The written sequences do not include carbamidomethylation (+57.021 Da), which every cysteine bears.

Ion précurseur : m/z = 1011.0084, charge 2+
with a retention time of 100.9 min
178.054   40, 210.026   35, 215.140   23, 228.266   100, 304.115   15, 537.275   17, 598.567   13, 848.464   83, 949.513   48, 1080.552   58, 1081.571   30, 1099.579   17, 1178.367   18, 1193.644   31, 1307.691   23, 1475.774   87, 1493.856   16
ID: ELSDTPANLMTPTIFSQR
How sure: strong
Close rivals: -
Chemical formula: C87H141N23O30S; Matched intensity: 59%; Bonds covered: 7 of 17; Order not fixed by the main ion series: E1-T5, P6-A7, P12-I14, F15-R18
Fragment assignments: y13 = 1475.774 | y7 = 848.464 | y9 = 1080.552 | y8 = 949.513 | y10 = 1193.644 | y11 = 1307.691 | a2 = 215.140 | y4 = 537.275 | SDT internal = 304.115

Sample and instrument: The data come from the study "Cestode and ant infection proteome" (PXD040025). The specimen is from Temnothorax nylanderi. Proteins were proteolysed with trypsin. The peptide ions were fragmented by HCD; the mass spectrometer was Q Exactive HF.